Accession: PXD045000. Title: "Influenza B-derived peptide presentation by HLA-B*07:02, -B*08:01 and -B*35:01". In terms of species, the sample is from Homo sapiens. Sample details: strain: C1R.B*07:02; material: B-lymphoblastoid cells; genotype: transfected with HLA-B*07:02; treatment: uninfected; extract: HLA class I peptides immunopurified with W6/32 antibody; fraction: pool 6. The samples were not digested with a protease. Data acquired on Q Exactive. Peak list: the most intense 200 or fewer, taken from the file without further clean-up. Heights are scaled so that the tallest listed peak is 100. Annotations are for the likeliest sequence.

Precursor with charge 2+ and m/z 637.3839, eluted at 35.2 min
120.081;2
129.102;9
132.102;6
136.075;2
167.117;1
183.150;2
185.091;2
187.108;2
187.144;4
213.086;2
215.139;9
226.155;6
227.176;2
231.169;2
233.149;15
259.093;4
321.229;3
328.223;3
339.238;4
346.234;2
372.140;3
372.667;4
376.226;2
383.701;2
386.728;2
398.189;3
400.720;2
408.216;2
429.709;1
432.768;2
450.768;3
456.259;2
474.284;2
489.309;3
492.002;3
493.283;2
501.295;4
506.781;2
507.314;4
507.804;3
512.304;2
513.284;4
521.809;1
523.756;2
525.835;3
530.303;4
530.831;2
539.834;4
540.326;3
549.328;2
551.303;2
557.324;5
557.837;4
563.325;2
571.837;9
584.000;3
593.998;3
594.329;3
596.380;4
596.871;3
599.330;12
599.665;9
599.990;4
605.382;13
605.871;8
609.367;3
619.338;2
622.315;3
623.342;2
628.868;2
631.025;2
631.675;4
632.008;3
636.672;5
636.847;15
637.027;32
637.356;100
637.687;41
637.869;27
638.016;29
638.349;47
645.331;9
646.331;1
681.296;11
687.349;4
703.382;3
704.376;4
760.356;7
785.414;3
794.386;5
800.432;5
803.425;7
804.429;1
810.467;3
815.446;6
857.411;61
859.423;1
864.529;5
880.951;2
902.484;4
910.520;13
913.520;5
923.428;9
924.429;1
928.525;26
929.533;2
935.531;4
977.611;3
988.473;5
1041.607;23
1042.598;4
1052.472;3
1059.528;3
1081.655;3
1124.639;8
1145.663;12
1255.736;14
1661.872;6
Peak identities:
132.102: y1 +L
233.149: y2 +T
346.234: y3 +L
935.531: y8
1145.663: y10 +PL
226.155: b2 +KP
339.238: b3 +L
687.349: b6 +SNM[+15.9949]
815.446: b7 +K
928.525: b8 +I
1041.607: b9 +L
571.837: b10²⁺ +T
215.139: y2-H2O
328.223: y3-H2O
1081.655: y10-CH4SO
321.229: b3-H2O
864.529: b8-CH4SO
910.520: b8-H2O
456.259: b8-NH3²⁺
977.611: b9-CH4SO
512.304: b9-H2O²⁺
1124.639: b10-H2O
563.325: b10-NH3²⁺
605.382: prec-CH4SO²⁺
628.868: prec-NH3²⁺
929.533: b8 13C
Ranking:
1) KPLSNM[+15.9949]KILTL | 0.99
Mods: oxidation on M6; Theoretical neutral mass: 1272.7475 Da; Precursor error: +4.5 ppm; Backbone bonds with an ion: 8 of 10; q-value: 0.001; From protein: Poly [ADP-ribose] polymerase 1 (PARP1, P09874); Residues: 388-398; Protein's organism: Homo sapiens; Order not shown by the fragments: S4-M6